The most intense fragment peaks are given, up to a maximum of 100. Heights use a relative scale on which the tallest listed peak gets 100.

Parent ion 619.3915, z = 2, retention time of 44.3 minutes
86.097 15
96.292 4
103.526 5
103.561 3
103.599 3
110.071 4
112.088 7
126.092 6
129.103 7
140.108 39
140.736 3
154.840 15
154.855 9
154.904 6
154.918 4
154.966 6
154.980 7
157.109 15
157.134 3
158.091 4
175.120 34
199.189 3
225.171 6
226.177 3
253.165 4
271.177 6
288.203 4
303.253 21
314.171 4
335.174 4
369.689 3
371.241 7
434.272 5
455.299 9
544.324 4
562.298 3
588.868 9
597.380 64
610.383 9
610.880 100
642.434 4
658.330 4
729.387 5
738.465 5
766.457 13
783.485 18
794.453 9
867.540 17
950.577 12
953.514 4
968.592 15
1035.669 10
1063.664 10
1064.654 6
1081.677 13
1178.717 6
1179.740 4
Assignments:
175.120 → y1 +R
288.203 → y2 +I
642.434 → y5 +AVK[Propionyl]
867.540 → y7 +PQ
434.272 → y7^2
968.592 → y8 +T
1081.677 → y9 +L
371.241 → b3 +RLT
766.457 → b7
950.577 → b8 +K[Propionyl]
1063.664 → b9 +I
157.109 → y1-18
158.091 → y1-17
271.177 → y2-17
455.299 → y3-17
1064.654 → y9-17
253.165 → b2-17
738.465 → a7
1035.669 → a9
610.383 → prec-18^2
610.880 → prec-17^2
86.097 → Imm-L/I
112.088 → Imm-R-17
Sequences that fit: {"RLTPQAVK[Propionyl]IR": "90%"}
PTMs: propionylation on K8; Chemical formula: C55H100N18O14; Protein's organism: Homo sapiens

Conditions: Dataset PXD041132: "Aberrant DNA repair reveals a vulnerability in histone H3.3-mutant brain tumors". Sample origin: Homo sapiens. Recorded for this sample: strain: U2OS; material: cells (histone gel bands from total extract). Protease for the digest: trypsin. Recorded with HCD fragmentation (instrument: Q Exactive HF).